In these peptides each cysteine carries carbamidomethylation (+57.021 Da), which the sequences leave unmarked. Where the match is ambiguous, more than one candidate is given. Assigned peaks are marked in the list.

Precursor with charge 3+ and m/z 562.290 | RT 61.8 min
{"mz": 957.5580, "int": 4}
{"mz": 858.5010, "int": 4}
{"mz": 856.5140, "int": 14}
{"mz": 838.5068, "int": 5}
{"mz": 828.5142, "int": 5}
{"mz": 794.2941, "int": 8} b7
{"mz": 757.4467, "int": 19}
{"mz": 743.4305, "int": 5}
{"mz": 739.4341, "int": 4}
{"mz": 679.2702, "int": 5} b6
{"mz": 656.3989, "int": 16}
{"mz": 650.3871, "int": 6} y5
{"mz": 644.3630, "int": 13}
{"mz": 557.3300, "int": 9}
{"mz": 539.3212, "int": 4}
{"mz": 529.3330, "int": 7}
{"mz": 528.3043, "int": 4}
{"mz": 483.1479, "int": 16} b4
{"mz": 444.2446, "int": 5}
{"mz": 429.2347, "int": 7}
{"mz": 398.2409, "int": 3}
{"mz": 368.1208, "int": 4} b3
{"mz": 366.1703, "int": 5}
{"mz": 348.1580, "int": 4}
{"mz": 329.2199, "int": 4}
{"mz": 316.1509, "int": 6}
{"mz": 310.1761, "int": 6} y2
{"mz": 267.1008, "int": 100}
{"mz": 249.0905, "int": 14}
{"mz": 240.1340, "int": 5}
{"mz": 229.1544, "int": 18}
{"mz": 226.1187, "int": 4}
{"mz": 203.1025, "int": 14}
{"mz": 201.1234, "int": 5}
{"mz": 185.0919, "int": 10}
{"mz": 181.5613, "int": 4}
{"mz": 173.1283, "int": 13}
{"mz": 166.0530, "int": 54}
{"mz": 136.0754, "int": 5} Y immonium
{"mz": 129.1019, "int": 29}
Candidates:
  DDHDPVDKIVLQKY [highly likely, 90%]
Modifications: none; Formula: C75H117N19O25; Explained intensity: 11%; Bond coverage: 6 of 13; From protein: Heterogeneous nuclear ribonucleoproteins A2/B1 (HNRNPA2B1, P22626); Organism: Homo sapiens; Neutral mass: 1683.848 Da; Order taken from the database: D1-H3, P5-V6, K8-I9, V10-Q12, K13-Y14

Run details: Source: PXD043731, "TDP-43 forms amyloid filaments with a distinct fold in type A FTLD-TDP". Source species: Homo sapiens. Digestion of the proteins employed chymotrypsin. MS2 spectra: HCD, acquired on Orbitrap Eclipse.